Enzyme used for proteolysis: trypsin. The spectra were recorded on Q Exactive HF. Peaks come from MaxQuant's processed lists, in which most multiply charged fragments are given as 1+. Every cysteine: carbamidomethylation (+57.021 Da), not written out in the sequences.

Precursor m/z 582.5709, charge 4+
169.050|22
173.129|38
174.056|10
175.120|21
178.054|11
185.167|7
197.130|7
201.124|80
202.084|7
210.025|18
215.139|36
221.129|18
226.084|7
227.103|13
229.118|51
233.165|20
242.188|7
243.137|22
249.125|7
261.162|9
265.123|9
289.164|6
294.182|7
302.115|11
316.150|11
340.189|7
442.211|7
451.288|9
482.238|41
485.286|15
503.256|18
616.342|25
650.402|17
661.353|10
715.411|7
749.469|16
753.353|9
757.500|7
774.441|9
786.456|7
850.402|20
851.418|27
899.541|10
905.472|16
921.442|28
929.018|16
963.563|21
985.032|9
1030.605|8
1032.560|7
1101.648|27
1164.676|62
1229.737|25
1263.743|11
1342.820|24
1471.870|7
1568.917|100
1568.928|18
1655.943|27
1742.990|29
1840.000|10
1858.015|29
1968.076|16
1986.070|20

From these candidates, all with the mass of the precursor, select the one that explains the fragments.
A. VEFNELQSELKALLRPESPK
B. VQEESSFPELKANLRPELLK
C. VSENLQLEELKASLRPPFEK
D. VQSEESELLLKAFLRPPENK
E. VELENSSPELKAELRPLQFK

The answer is E, VELENSSPELKAELRPLQFK. Matched fragment ions of the b and y series: 1 for A, 0 for B, 1 for C, 0 for D and 13 for E.

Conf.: confident
Fragment assignments:
a2	201.124
b2	229.118
y2	294.182
internal-PEL	340.189
y7²⁺	451.288
y16²⁺	929.018
y17-NH3²⁺	985.032
y8	1030.605
y9	1101.648
y10	1229.737
y11	1342.820
y12	1471.870
y13	1568.917
y14	1655.943
y15	1742.990
y16-NH3	1840.000
y17-H2O	1968.076
y17	1986.070